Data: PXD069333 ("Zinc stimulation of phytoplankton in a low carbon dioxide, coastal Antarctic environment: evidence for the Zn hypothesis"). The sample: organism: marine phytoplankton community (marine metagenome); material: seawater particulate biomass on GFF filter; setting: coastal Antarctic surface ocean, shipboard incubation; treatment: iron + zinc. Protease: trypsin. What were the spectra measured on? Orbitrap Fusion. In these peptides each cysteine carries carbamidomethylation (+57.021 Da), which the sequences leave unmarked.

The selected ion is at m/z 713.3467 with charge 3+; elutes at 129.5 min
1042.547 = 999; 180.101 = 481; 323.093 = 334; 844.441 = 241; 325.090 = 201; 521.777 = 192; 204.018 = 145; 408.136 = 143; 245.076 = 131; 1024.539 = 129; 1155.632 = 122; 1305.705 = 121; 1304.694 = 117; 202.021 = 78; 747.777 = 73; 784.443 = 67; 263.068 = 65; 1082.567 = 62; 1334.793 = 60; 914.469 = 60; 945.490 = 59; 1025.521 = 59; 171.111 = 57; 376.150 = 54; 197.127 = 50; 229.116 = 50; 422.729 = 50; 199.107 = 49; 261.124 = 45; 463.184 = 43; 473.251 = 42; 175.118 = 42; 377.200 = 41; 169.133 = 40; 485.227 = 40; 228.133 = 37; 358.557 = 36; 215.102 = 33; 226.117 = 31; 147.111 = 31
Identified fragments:
147.111  y1 +K
377.200  y3 +TE
844.441  y7
422.729  y7^2+
945.490  y8 +T
473.251  y8^2+
1042.547  y9 +P
521.777  y9^2+
1155.632  y10 +I
261.124  b2 +LM(ox)
376.150  b3 +D
463.184  b4 +S
180.101  y3-H2O^2+
1024.539  y9-H2O
1025.521  y9-NH3
197.127  b2-CH4SO
171.111  PT-CO internal
199.107  PT internal
229.116  ID internal
245.076  DE internal
263.068  M(ox)D internal
408.136  DEY internal
Leading candidate: LM(ox)DSIDEYIPTPVRDTEK 99%
Modified residues: oxidation on M2
Chemical formula: C92H148N22O34S
Calculated monoisotopic mass: 2137.0249 Da
Mass error: -3.1 ppm
Intensity explained: 67%
Cleavages seen: 9 of 17
Order taken from the database: L1-M2, I5-Y8, P12-D15, T16-E17